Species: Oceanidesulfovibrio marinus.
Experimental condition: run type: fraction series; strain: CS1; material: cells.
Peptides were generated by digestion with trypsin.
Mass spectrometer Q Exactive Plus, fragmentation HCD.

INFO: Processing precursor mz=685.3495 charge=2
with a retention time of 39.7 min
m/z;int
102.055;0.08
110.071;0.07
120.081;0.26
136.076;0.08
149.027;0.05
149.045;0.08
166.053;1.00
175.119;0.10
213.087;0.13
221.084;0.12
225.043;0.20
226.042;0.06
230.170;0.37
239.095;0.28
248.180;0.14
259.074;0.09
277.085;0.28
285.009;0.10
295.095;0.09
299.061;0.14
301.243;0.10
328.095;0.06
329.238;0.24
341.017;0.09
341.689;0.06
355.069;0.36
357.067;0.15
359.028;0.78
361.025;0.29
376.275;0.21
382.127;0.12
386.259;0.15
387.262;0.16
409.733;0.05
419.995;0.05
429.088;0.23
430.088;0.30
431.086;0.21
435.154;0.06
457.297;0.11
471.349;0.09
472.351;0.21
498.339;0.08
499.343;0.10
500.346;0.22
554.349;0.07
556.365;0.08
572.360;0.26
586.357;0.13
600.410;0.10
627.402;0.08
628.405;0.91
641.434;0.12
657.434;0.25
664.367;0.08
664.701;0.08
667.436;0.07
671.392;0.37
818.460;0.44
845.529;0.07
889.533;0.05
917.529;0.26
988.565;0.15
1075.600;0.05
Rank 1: (tmt)-VQVDFVASEM(ox), probability 99%
Error: +3.4 ppm | Intensity explained: 35% | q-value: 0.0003 | Source protein: Outer membrane homotrimeric porin (DQK91_00960, A0A6P1ZL49) | Protein positions: 65-74 | Cleavage: one end was not made by the enzyme | Residues whose order the peaks leave open: none
Labelled peaks: 166.053 y1+, 818.460 b5+, 230.170 tag ion, 671.392 b4+, 277.085 y2-H2O+, 917.529 b6+, 120.081 Imm-F, 329.238 b1+, 988.565 b7+, 382.127 y3+, 457.297 b2+, 301.243 a1+, 295.095 y2+, 102.055 Imm-E, 556.365 b3+, 435.154 y4-H2O+, 1075.600 b8+, 889.533 a6+